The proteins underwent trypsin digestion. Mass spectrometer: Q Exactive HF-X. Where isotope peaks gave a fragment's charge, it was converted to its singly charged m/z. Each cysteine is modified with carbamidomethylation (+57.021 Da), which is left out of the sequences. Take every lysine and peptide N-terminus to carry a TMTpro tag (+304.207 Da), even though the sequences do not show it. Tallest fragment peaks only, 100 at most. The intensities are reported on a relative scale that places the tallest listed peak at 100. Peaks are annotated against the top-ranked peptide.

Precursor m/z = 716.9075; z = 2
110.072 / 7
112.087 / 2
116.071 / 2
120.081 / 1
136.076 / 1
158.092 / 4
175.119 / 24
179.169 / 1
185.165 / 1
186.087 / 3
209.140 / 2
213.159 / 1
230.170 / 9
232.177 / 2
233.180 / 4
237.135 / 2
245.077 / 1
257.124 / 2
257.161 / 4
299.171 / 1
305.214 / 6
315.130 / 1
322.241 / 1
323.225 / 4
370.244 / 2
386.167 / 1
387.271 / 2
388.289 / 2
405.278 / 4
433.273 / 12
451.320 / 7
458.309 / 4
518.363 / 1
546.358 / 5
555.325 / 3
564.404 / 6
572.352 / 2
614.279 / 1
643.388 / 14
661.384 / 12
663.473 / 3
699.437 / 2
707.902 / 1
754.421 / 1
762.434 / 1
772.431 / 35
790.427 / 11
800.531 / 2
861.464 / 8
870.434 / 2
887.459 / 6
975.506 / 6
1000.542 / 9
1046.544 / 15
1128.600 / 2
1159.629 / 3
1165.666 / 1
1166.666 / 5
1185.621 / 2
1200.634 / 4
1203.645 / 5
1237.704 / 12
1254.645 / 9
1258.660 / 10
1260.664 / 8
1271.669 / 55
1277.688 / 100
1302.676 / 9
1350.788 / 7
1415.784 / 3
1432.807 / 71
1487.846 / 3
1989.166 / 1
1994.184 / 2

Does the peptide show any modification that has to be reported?
No reportable modification.

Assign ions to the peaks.
1432.807 prec, 772.431 y(7), 175.119 y(1), 1046.544 b(7), 643.388 y(6), 661.384 b(3), 433.273 b(1), 790.427 b(4), 1000.542 y(9), 861.464 b(5), 305.214 whole tag, 975.506 b(6), 887.459 y(8), 546.358 b(2), 158.092 y(1)-NH3, 257.161 y(2)-NH3, 458.309 y(4), 405.278 a(1), 555.325 y(5)-NH3, 1159.629 b(8), 387.271 y(3), 257.124 internal-ANA, 572.352 y(5), 370.244 y(3)-NH3, 112.087 imm(R-NH3), 870.434 y(8)-NH3, 754.421 y(7)-H2O, 386.167 internal-EANA, 315.130 internal-EAN, 762.434 a(4), 299.171 internal-NAL, 707.902 prec-H2O(2+), 518.363 a(2)

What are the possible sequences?
QLDEANALVR - very strong

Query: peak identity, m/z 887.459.
Assignment for m/z 887.459: y(8), i.e. the last 8 residues (DEANALVR), charge 1+.

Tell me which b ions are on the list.
b1, b2, b3, b4, b5, b6, b7 and b8.

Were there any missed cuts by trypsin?
There are none.

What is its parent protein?
Rho-associated protein kinase 2-like (LOC103067213, A0A9F2WJF1), residues 83 to 92.